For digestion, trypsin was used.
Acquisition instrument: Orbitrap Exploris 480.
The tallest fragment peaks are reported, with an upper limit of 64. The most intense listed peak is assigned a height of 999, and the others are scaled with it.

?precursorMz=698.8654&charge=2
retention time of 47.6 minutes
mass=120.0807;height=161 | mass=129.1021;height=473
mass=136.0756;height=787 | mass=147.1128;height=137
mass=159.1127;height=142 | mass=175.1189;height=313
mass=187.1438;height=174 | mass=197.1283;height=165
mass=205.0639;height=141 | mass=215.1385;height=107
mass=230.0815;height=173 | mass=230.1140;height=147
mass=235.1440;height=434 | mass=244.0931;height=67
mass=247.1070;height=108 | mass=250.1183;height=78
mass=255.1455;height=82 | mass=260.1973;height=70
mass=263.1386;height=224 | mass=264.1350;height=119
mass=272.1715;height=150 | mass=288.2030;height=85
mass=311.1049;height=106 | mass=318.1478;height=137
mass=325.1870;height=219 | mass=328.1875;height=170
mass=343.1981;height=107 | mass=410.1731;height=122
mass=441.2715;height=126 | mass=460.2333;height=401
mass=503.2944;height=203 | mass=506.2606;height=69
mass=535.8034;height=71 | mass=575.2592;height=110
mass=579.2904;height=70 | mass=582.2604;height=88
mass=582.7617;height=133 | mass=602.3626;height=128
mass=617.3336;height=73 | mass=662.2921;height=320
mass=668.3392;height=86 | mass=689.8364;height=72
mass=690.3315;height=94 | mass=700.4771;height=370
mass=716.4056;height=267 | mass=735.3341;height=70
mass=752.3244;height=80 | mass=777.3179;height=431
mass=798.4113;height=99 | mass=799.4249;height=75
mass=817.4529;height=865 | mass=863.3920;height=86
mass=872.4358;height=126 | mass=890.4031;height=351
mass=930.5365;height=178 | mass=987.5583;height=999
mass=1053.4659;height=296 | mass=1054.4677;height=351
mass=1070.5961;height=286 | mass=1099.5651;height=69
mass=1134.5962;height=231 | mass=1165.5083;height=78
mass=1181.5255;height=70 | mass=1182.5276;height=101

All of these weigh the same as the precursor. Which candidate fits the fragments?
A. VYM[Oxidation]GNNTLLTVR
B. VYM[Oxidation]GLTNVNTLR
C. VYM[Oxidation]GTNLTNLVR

The answer is B.

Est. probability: 99%
What each peak is: 175.12 y1 +R; 288.20 y2 +L; 503.29 y4 +NT; 602.36 y5 +V; 716.41 y6 +N; 817.45 y7 +T; 930.54 y8 +L; 987.56 y9 +G; 1134.60 y10 +M[Oxidation]; 263.14 b2 +VY; 410.17 b3 +M[Oxidation]; 1070.60 y10-64; 617.33 b6-64; 235.14 a2; 318.15 M[Oxidation]GL internal; 136.08 Y immonium